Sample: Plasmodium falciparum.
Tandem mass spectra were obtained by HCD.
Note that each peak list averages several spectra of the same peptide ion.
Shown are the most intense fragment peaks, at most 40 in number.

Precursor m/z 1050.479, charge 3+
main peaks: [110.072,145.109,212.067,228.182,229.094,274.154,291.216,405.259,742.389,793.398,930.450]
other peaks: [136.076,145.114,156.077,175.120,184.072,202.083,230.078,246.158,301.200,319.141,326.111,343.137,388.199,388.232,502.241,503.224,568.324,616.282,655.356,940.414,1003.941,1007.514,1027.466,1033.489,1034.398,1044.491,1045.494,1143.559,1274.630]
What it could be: {"[+144.1021]-ENNNC[+57.0215]EENSEQNK[+144.1021]QVNGMSSYNK[+144.1021]": 0.99}
PTMs: an iTRAQ 4-plex tag on the N-terminus, carbamidomethylation on C5, an iTRAQ 4-plex tag on K13 and an iTRAQ 4-plex tag on K23; Calculated mass: 3148.4151 Da; Explained intensity: 65%; Bond coverage: 13 of 22; Order not fixed by the main ion series: C5-E7, N8-Q14, G17-M18
Annotation: immonium Y at 136.076, whole tag at 145.109, NS-H2O internal at 184.072, NS internal at 202.083, NN internal at 229.094, a_1 at 246.158, b_1 at 274.154, y_1 at 291.216, NNN internal at 343.137, b_2 at 388.199, y_2-NH3 at 388.232, y_2 at 405.259, b_3 at 502.241, y_3 at 568.324, b_4 at 616.282, y_4 at 655.356, y_5 at 742.389, y_7 at 930.450, b_14++ at 1003.941, y_8-NH3 at 1027.466, b_7 at 1034.398, y_8 at 1044.491, y_8 iso1 at 1045.494, y_9 at 1143.559